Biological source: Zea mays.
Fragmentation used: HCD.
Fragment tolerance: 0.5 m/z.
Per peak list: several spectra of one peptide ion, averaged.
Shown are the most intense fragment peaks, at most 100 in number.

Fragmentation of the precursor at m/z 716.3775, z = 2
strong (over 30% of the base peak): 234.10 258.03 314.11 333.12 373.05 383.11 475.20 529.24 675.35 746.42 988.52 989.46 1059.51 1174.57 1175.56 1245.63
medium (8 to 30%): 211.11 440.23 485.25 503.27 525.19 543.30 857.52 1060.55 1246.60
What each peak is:
234.10 y2
258.03 b2
333.12 y3
373.05 b3
475.20 y5
529.24 a5
675.35 y7
746.42 y8
857.52 y9-H2O
988.52 y10
989.46 y10 iso1
1059.51 y11
1060.55 y11 iso1
1174.57 y12
1175.56 y12 iso1
1245.63 y13
1246.60 y13 iso1
Proposed peptides:
  WADALEASIAAVSK | near certain
Mods: none
Formula: C64H102N16O21
Monoisotopic mass: 1430.7405 Da
Matched intensity: 84%
Backbone bonds with an ion: 9 of 13